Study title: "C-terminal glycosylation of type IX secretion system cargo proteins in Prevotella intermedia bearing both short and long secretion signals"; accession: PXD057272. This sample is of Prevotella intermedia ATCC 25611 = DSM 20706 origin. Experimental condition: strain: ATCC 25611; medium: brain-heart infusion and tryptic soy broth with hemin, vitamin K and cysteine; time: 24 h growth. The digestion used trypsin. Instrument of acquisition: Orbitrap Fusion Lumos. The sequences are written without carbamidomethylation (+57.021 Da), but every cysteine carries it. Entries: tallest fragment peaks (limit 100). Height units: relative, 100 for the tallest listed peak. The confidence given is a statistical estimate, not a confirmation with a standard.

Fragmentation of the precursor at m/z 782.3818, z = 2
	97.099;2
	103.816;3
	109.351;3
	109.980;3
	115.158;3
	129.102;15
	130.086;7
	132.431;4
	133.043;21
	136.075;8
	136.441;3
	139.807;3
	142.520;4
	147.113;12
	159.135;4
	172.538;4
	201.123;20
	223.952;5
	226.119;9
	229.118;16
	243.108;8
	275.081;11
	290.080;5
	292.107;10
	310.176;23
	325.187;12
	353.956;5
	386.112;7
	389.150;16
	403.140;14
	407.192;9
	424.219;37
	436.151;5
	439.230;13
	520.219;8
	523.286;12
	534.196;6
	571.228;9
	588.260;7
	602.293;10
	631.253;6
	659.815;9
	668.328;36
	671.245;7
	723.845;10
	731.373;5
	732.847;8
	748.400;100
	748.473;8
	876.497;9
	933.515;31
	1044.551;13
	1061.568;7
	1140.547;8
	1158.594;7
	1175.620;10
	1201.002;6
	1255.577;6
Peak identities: [(147.113, "y1 +K"), (310.176, "y2 +Y"), (424.219, "y3 +N"), (523.286, "y4 +V"), (748.400, "y6 +PQ"), (876.497, "y7 +K"), (933.515, "y8 +G"), (1061.568, "y9 +Q"), (1175.620, "y10 +N"), (668.328, "y11^2+ +C"), (732.847, "y12^2+ +E"), (229.118, "b2 +VE"), (389.150, "b3 +C"), (631.253, "b5 +NQ"), (1140.547, "b10"), (129.102, "y1-H2O"), (130.086, "y1-NH3"), (407.192, "y3-NH3"), (731.373, "y6-NH3"), (1044.551, "y9-NH3"), (1158.594, "y10-NH3"), (659.815, "y11-NH3^2+"), (723.845, "y12-H2O^2+"), (671.245, "b6-NH3"), (201.123, "a2"), (226.119, "internal PQ"), (243.108, "internal NQ"), (275.081, "internal CN"), (290.080, "internal EC"), (325.187, "internal PQV"), (403.140, "internal CNQ"), (439.230, "internal PQVN"), (602.293, "internal PQVNY"), (133.043, "imm. C(cam)"), (136.075, "imm. Y")]
Top hit: VECNQGKPQVNYK - high
PTMs: only the fixed ones; Formula: C66H106N20O22S; Error: -1.3 ppm; Matched intensity: 82%; Source protein: Elongation factor G (fusA, A0A0S3UJJ2); Taxon: Prevotella intermedia; Precursor neutral mass: 1562.749 Da